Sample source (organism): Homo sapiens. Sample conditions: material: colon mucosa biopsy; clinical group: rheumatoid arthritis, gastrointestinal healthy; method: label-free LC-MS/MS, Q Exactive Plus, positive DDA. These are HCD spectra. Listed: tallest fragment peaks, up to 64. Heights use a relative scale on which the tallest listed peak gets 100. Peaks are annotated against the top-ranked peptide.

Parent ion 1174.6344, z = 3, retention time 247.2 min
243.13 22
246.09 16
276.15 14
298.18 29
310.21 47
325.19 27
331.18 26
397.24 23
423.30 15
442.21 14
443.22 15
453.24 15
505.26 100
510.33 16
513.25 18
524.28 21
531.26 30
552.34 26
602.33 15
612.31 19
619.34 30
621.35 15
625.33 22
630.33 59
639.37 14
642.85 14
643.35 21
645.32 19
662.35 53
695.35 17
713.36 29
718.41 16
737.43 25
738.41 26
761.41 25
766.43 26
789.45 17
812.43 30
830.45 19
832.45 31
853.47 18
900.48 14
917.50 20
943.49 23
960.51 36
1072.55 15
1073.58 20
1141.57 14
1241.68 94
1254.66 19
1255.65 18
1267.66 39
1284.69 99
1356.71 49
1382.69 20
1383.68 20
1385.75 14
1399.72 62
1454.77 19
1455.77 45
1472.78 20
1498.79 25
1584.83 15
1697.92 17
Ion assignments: 276.15 [y2 +EK]; 505.26 [y4 +TQ]; 662.35 [y5 +R(+0.98)]; 761.41 [y6 +V]; 832.45 [y7 +A]; 960.51 [y8 +Q]; 1284.69 [y11 +PNI]; 642.85 [y11(2+)]; 1399.72 [y12 +D]; 1498.79 [y13 +V]; 246.09 [b3 +MGG]; 531.26 [b6 +ITA]; 630.33 [b7 +V]; 830.45 [b9 +TV]; 1072.55 [b11 +NQ]; 1385.75 [b14 +SLL]; 1472.78 [b15 +S]; 645.32 [y5-17]; 943.49 [y8-17]; 1267.66 [y11-17]; 1382.69 [y12-17]; 442.21 [b5-18]; 513.25 [b6-18]; 612.31 [b7-18]; 713.36 [b8-18]; 812.43 [b9-18]; 1141.57 [b12-18]; 1454.77 [b15-18]; 602.33 [a7]; 243.13 [internal LE]; 298.18 [internal LSP]; 310.21 [internal PLV]; 325.19 [internal PNI]; 397.24 [internal SPLV]; 423.30 [internal PLVL]; 443.22 [internal TVNQ]; 453.24 [internal PNIQ]; 524.28 [internal PNIQA]; 552.34 [internal PLVLE]; 643.35 [y11(2+)+i]
Candidates:
1) MGGITAVTVNQSLLSPLVLEVDPNIQAVR(+0.98)TQEK (confidence 99%)
Mods: citrullination on R29 | Chemical formula: C153H261N41O51S | Theoretical neutral mass: 3520.8811 Da | Mass error: +0.1 ppm | From protein: Keratin, type II cytoskeletal 8 (KRT8, P05787) | Residues: 60-92 | Observed mass: 3520.881 Da | Stretches of unproven order: M1-G3, I4-A6, T8-V9, N10-Q11, S12-L14, P16-E20, P23-I25, T30-Q31, E32-K33